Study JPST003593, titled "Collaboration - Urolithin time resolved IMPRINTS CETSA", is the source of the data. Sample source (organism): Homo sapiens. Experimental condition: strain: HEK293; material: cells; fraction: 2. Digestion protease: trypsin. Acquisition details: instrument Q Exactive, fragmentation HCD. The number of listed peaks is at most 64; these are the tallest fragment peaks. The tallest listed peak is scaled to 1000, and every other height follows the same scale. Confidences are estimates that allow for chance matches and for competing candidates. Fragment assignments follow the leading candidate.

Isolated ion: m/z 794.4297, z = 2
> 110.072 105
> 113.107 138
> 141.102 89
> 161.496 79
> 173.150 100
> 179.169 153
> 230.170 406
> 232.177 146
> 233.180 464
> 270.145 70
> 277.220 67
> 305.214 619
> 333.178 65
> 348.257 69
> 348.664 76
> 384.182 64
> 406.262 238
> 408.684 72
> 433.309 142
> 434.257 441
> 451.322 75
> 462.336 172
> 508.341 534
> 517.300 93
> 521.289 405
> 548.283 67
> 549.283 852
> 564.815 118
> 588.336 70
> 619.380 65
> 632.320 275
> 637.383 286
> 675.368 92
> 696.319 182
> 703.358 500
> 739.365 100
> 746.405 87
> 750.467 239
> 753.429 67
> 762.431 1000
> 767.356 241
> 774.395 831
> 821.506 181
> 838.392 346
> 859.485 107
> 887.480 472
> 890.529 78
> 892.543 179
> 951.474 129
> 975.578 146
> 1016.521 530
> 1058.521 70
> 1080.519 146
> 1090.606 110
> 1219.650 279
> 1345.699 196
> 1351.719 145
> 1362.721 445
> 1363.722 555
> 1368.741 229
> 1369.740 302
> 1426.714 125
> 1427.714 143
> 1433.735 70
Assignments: y1 +K[TMTpro] = 451.322, y2 +E[Carbamidomethyl] = 637.383, y3 +L = 750.467, y4 +A = 821.506, y5 +A = 892.543, b1 +[TMTpro]-E = 434.257, b2 +D = 549.283, b3 +M[Oxidation] = 696.319, b4 +A = 767.356, b5 +A = 838.392, b6 +L = 951.474, y1-H2O = 433.309, y6-CH4SO = 975.578, y7-CH4SO = 1090.606, b3-CH4SO = 632.320, b4-CH4SO = 703.358, b5-CH4SO = 774.395, b6-CH4SO = 887.480, a1 = 406.262, a2 = 521.289, a4 = 739.365, precursor-CH4SO++ = 762.431, whole tag = 305.214
Proposed sequence: [TMTpro]-EDM[Oxidation]AALE[Carbamidomethyl]K[TMTpro], probability 90%
Elemental formula: C55[13C]14H116N12[15N]4O23S
Theoretical neutral mass: 1586.8471 Da
Cleavages seen: 7 of 7
Measured neutral mass: 1586.845 Da
Order not fixed by the main ion series: none